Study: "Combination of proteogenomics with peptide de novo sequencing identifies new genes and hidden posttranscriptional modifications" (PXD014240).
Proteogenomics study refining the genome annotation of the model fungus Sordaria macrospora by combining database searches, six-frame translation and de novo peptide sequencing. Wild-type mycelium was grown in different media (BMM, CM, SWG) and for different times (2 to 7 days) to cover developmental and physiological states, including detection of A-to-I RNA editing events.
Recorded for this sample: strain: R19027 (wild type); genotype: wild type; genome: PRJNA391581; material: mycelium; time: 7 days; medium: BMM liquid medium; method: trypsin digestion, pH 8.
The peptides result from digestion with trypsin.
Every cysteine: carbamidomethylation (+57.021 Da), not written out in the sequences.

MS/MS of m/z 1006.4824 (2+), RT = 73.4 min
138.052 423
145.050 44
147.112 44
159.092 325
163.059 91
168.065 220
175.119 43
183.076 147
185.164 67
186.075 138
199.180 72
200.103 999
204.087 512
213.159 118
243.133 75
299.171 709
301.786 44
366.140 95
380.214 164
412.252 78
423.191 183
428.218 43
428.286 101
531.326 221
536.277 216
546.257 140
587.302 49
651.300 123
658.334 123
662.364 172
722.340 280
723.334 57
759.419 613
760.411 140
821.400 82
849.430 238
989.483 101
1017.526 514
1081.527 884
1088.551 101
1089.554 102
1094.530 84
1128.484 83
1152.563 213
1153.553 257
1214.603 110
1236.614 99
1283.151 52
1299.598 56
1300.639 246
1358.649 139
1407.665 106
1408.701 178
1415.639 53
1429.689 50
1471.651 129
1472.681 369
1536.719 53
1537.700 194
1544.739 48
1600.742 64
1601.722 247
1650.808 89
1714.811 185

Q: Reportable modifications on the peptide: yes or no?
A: Yes, as follows: oxidation on M16.

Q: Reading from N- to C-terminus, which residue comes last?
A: Lysine, written K.

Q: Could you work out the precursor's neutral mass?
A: 2010.950 Da [(m/z − 1.00728) × 2].

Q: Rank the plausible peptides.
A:
1. AQVLEGDFAPYVADIM[Oxidation]EK (prob. 0.90)

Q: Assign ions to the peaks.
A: 147.112 -> y1; 183.076 -> b2-17; 200.103 -> b2; 299.171 -> b3; 412.252 -> b4; 423.191 -> y3; 536.277 -> y4; 546.257 -> internal PYVAD; 587.302 -> y5-64; 651.300 -> y5; 722.340 -> y6; 821.400 -> y7; 1017.526 -> y9-64; 1081.527 -> y9; 1152.563 -> y10; 1471.651 -> y13; 1536.719 -> y14-64; 1600.742 -> y14

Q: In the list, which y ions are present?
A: y1, y3, y4, y5, y6, y7, y9, y10, y13 and y14.

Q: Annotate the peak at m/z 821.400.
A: m/z 821.400 corresponds to y7, i.e. the last 7 residues (VADIMEK), charge 1+.

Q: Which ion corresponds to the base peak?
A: m/z: 200.103 | Ion: b2 | Description: the first 2 residues (AQ), charge 1+

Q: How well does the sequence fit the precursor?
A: theoretical_mz=1006.4877; error=-5.3 ppm.